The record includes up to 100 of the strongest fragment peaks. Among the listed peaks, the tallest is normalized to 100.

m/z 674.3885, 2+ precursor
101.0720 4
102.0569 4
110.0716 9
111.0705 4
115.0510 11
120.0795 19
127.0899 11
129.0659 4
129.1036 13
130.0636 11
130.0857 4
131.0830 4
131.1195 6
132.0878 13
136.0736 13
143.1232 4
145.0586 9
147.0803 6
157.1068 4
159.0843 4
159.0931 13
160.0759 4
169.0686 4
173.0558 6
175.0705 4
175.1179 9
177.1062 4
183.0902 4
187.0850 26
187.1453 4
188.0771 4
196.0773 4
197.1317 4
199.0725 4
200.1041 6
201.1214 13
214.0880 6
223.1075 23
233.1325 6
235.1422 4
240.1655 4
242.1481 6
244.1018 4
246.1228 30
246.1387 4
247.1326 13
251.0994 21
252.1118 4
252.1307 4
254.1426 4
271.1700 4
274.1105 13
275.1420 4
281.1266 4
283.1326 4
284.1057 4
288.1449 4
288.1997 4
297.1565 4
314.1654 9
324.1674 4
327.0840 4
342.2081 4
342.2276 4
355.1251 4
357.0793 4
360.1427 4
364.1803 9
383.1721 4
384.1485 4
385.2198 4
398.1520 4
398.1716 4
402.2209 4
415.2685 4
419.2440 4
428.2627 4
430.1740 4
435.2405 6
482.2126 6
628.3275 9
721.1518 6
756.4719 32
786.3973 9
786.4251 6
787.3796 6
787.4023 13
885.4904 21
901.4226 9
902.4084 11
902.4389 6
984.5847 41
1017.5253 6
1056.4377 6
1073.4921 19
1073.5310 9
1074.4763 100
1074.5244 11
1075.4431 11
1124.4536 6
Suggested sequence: SYLVELQQIVR (fairly high, 90%)
PTMs: none; Precursor mass error: +4.9 ppm; Share of listed intensity explained: 17%; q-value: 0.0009
Fragment ions: 136.0736 -> immonium Y | 157.1068 -> y1-H2O+ | 175.1179 -> y1+ | 223.1075 -> a2+ | 251.0994 -> b2+ | 364.1803 -> b3+ | 756.4719 -> y6+ | 984.5847 -> y8+

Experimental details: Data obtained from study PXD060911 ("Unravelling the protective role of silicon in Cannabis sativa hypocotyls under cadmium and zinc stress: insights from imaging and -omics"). The sample originates from Cannabis sativa. Digestion enzyme: trypsin. For these measurements the instrument was TripleTOF 6600 and fragmentation was done by CID.